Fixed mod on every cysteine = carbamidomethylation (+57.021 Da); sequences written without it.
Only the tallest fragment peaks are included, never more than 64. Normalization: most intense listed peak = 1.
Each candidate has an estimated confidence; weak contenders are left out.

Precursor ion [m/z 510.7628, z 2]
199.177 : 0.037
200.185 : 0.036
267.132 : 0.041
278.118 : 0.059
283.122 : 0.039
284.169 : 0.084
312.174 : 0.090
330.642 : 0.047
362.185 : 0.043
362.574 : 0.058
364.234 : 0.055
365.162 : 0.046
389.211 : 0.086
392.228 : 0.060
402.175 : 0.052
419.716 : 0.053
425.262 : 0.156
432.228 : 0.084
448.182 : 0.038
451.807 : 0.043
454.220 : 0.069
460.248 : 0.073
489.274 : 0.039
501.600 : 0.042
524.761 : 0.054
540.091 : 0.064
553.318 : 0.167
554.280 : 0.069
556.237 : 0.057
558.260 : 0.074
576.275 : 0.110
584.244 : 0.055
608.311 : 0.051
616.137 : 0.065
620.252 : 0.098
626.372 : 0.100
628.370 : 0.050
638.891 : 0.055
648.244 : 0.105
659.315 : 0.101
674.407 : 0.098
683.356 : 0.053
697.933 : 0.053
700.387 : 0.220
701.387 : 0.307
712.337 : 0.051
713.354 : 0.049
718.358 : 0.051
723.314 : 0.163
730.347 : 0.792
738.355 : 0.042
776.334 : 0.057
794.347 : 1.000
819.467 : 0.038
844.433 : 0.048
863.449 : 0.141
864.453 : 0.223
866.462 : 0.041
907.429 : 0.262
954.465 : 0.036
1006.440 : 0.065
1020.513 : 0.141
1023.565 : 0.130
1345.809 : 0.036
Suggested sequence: LIAM(ox)YEHK (near certain, 99%)
Calculated mass: 1019.5110 Da | Matched intensity: 43% | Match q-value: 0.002 | Protein's organism: Mus musculus | Peptide ends: one end was not made by the enzyme | Order taken from the database: H7-K8
Annotated peaks:
a2	199.177
y2	284.169
y7^2	454.220
y4-H2O	558.260
y4	576.275
b5	608.311
y5-CH4SO	659.315
y5	723.314
y6-CH4SO	730.347
y6-H2O	776.334
y6	794.347
y7	907.429
p	1020.513

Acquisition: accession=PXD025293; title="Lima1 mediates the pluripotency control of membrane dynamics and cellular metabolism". The sample originates from Mus musculus. Conditions of this sample: treatment: proximity-dependent biotinylation of Lima1 interactors; extract: anti-biotin antibody enrichment of biotinylated peptides. The protease here was trypsin. Instrument used: timsTOF Pro. Charge deconvolution was applied to those fragments whose charge was readable.